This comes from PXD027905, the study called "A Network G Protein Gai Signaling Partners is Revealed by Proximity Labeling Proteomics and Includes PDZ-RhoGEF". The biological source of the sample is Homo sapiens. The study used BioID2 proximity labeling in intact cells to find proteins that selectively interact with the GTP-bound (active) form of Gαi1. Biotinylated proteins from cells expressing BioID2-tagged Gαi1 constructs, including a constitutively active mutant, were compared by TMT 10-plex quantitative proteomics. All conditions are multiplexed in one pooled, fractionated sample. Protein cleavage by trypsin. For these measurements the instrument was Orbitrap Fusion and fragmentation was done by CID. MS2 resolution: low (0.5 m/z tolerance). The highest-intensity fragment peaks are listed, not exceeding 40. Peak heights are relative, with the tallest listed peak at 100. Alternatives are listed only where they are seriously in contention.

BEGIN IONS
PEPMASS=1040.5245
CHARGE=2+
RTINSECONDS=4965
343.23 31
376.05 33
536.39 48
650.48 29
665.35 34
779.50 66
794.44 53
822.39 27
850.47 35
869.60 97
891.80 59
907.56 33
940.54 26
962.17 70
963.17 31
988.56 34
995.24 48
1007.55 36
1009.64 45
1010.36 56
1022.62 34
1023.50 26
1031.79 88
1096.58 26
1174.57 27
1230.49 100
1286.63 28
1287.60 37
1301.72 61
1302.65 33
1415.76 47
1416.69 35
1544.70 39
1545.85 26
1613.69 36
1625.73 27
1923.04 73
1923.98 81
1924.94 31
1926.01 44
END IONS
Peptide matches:
1. [+229.1629]-IIH[+57.0215]EAGYSEEEC[+57.0215]K[+229.1629] (70%)
Peak annotations: {"343.23": "b1", "376.05": "y1", "536.39": "y2", "650.48": "b3", "665.35": "y3", "779.50": "b4", "794.44": "y4", "822.39": "a5", "850.47": "b5", "869.60": "y12^2+", "907.56": "b6", "1010.36": "y6", "1031.79": "precursor-H2O^2+", "1230.49": "y8", "1286.63": "b9", "1301.72": "y9", "1302.65": "y9 isotope", "1415.76": "b10", "1416.69": "b10 isotope", "1544.70": "b11", "1545.85": "b11 isotope"}